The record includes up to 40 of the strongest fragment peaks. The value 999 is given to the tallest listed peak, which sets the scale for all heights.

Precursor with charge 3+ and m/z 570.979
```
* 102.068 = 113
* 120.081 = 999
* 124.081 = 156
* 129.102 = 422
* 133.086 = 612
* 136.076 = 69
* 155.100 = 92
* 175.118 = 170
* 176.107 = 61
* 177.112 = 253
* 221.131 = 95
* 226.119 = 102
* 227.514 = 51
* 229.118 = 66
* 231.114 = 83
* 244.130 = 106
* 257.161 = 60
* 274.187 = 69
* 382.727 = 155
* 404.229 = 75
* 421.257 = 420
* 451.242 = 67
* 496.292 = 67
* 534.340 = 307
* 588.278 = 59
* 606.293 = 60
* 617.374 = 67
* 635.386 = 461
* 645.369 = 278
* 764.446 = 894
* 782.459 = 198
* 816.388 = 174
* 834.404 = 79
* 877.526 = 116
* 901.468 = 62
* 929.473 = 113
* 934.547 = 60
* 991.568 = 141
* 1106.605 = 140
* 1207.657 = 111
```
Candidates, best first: unidentified

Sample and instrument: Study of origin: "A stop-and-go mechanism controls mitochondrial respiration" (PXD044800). organism=Saccharomyces cerevisiae. Sample details: material: mitochondria. Proteolysis was carried out with trypsin. Acquisition instrument: Orbitrap Exploris 480.